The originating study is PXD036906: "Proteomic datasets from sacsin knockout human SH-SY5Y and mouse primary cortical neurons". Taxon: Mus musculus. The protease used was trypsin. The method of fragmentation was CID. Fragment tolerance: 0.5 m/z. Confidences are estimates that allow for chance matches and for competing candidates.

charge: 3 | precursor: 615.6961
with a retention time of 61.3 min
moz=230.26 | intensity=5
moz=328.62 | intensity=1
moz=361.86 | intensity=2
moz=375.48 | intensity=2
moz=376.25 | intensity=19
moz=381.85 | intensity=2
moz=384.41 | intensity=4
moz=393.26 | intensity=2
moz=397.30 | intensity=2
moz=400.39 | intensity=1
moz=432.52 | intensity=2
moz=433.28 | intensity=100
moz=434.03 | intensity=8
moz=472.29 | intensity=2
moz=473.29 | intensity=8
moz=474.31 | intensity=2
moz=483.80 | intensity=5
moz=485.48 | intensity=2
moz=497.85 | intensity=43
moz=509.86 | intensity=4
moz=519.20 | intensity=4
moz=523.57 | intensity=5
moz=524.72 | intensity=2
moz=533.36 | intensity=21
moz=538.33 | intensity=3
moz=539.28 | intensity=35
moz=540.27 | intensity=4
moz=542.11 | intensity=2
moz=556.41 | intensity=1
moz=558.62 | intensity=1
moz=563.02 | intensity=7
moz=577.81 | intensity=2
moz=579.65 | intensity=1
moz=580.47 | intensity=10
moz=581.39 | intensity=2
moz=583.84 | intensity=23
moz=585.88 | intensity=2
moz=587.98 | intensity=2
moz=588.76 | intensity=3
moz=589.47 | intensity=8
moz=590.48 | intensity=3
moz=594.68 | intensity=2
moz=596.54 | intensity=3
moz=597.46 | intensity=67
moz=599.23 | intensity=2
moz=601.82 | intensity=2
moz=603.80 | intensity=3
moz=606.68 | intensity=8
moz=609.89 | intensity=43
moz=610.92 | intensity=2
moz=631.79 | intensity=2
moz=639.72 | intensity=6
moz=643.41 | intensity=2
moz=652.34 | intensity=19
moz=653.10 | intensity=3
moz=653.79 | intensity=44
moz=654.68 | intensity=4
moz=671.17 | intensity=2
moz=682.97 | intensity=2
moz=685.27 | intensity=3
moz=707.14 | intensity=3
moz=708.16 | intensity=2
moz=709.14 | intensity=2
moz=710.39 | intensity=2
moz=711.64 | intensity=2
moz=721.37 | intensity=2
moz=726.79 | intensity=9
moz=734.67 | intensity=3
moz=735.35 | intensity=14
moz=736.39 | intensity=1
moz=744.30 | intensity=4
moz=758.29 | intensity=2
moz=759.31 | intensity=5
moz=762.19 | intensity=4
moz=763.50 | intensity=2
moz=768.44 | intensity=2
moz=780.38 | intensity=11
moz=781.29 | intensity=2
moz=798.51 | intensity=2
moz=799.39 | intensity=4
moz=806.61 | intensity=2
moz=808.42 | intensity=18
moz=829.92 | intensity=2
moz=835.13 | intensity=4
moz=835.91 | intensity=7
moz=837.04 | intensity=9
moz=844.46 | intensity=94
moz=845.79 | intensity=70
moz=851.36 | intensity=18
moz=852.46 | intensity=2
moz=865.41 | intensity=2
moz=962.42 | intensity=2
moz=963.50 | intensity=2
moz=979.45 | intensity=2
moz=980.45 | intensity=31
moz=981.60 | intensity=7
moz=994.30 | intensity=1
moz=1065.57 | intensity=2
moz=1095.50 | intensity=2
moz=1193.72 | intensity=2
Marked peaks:
376.25 → y1 +K(tmt)
539.28 → y2 +Y
652.34 → y3 +L
780.38 → y4 +Q
851.36 → y5 +A
980.45 → y6 +E
393.26 → b1 +(tmt)-Y
433.28 → b3(2+) +K(tmt)D
497.85 → b4(2+) +E
1065.57 → b5 +A
533.36 → b5(2+)
597.46 → b6(2+) +Q
653.79 → b7(2+) +L
735.35 → b8(2+) +Y
962.42 → y6-H2O
609.89 → precursor-H2O(3+)
540.27 → y2 isotope
781.29 → y4 isotope
852.46 → y5 isotope
963.50 → y6-H2O isotope
981.60 → y6 isotope
Matches:
1. (tmt)-YK(tmt)DEAQLYK(tmt)	high, 99%
Mods: a TMT 6/10/11-plex tag on the N-terminus, a TMT 6/10/11-plex tag on K2 and a TMT 6/10/11-plex tag on K9; Monoisotopic mass: 1844.0652 Da; Precursor error: +0.7 ppm; Explained intensity: 52%; Protein: Exocyst complex component 3 (Exoc3, Q6KAR6); Protein positions: 475-483; Organism: Mus musculus